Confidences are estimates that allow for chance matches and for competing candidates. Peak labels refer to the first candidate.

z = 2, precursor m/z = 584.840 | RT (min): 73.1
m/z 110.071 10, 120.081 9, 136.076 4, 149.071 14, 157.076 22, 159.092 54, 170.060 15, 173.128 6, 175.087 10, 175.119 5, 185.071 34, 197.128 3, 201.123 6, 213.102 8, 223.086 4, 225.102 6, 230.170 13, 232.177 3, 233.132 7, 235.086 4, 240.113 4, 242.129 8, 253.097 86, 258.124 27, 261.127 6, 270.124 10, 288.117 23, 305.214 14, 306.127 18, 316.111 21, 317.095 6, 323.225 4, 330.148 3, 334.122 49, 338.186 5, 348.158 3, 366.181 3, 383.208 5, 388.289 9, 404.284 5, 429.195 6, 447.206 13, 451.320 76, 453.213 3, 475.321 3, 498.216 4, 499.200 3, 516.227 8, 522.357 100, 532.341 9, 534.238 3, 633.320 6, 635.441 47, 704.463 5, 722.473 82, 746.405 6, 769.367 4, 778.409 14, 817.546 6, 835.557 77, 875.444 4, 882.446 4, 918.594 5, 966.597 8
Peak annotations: y1 (451.320), y2 (522.357), y3 (635.441), y4 (722.473), y5 (835.557), b2 (334.122), b3 (447.206), b4 (534.238), y4-18 (704.463), y5-18 (817.546), y6-64 (918.594), b2-64 (270.124), b2-18 (316.111), b3-64 (383.208), b3-18 (429.195), b4-18 (516.227), a2 (306.127), int LS-28 (173.128), int LS (201.123), int M[Oxidation]L-28 (233.132), int M[Oxidation]L (261.127), int M[Oxidation]LS-18 (330.148), int M[Oxidation]LS (348.158), immonium W (159.092), tag ion (305.214)
Sequences that fit: {"WM[Oxidation]LSLAK[TMTpro]": 0.80, "W[Oxidation]MLSLAK[TMTpro]": 0.20}
The site of the modification is ambiguous.
From protein: 2',3'-cyclic-nucleotide 3'-phosphodiesterase (Cnp, P13233) | Observed mass: 1167.665 Da

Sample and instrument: In terms of species, the sample is from Rattus norvegicus. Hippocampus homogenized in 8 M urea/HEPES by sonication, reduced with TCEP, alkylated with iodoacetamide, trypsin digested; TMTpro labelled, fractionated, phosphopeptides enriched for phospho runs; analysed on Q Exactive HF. Sample details: material: hippocampus; time: young adult (8 weeks old at start); tmt mix: ethanol gavage and water gavage rats; fraction: 18. Proteolysis: trypsin. The experiment used Q Exactive HF as its mass spectrometer.